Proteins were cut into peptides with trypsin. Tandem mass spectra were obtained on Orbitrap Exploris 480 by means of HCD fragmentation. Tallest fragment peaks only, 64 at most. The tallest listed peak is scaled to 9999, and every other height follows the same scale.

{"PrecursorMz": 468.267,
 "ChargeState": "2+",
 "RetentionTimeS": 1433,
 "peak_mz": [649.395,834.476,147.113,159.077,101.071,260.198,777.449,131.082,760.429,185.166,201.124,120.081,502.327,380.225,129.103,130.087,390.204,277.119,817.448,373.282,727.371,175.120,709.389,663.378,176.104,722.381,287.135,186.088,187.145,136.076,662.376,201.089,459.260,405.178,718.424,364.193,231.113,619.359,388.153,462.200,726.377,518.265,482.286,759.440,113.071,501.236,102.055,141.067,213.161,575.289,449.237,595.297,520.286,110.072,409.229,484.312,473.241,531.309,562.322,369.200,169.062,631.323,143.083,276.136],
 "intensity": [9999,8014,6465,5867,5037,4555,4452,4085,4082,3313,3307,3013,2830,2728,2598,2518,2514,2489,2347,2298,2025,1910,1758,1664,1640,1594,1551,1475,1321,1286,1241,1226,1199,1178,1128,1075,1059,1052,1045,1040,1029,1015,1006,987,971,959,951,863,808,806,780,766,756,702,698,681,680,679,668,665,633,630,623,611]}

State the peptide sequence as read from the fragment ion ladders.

Precursor record: m/z 468.267 | charge 2+ | neutral mass 934.519 Da.

Reading the y ions from the C-terminus, with water plus a proton (19.018) as the start:
y1 147.113: +128.095 = K
y2 260.198: +113.085 = L/I
y3 373.282: +113.084 = L/I
y4 502.327: +129.045 = E
y5 649.395: +147.068 = F
y6 777.449: +128.054 = Q
y7 834.476: +57.027 = G
Going from the last y ion to the whole peptide (MH+): 101.05 = T

From a start of one proton (1.007), the b ions read from the N-terminal end:
b2 159.077: +158.070 = a gap consistent with A + S, or G + T
b3 287.135: +128.058 = Q

With a calculated mass of 934.512 Da, TGQFEIIK is the matched peptide. Telling L from I takes more than these masses.

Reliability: 99%
Peak assignments: immonium Q = 101.07, immonium E = 102.06, immonium F = 120.08, y1-H2O = 129.10, y1-NH3 = 130.09, a2 = 131.08, b2-H2O = 141.07, y1 = 147.11, b2 = 159.08, int(GQ) = 186.09, y2 = 260.20, int(QF) = 276.14, int(FE) = 277.12, b3 = 287.14, y3 = 373.28, y6-H2O^2 = 380.23, int(FEI) = 390.20, int(QFE) = 405.18, y7-NH3^2 = 409.23, p-H2O^2 = 459.26, int(GQFE) = 462.20, y4-H2O = 484.31, y4 = 502.33, int(QFEI) = 518.27, y5 = 649.40, y6-H2O = 759.44, y6-NH3 = 760.43, y6 = 777.45, y7-NH3 = 817.45, y7 = 834.48